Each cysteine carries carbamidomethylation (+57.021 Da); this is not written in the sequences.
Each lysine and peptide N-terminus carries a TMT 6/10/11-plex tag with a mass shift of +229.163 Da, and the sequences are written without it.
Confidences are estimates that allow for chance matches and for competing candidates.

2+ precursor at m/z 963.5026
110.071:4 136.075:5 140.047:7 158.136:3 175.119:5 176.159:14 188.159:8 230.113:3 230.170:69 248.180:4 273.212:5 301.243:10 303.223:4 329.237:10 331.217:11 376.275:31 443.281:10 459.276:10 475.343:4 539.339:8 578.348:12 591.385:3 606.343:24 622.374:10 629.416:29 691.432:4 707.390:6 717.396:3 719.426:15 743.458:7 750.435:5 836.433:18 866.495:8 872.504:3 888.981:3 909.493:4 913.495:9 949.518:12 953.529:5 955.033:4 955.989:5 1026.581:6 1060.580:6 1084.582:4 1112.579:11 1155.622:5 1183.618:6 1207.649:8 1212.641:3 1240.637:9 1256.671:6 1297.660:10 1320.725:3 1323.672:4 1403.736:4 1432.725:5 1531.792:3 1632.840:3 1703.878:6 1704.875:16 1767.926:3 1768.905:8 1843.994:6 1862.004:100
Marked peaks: 376.275 = y1 +K, 539.339 = y2 +Y, 331.217 = b1 +T, 459.276 = b2 +Q, 606.343 = b3 +F, 707.390 = b4 +T, 836.433 = b5 +E, 949.518 = b6 +L, 1112.579 = b7 +Y, 1240.637 = b8 +Q, 622.374 = y3-CH4SO, 750.435 = y4-CH4SO, 913.495 = y5-CH4SO, 1026.581 = y6-CH4SO, 1155.622 = y7-CH4SO, 1256.671 = y8-CH4SO, 1403.736 = y9-CH4SO, 1531.792 = y10-CH4SO, 1323.672 = b9-CH4SO, 303.223 = a1, 578.348 = a3, 1084.582 = a7, 1212.641 = a8, 136.075 = Imm-Y, 230.170 = intact tag
Peptide: TQFTELYQM(+15.99)YK
Certainty: strong, 90%
Molecular formula: C83[13C]8H138N16[15N]2O25S
Precursor mass error: -5.4 ppm
Explained intensity: 45%
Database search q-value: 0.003
Protein match: Uncharacterized protein (NEMVEDRAFT_v1g171362, A7SJR5)
Protein positions: 689-699
Protein's organism: Nematostella vectensis
Neutral mass: 1924.991 Da

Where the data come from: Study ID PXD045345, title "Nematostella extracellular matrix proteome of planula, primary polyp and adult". Material from Nematostella vectensis was analysed. Sample conditions: material: decellularized mesoglea (extracellular matrix). The peptides result from digestion with trypsin. Spectra from Q Exactive.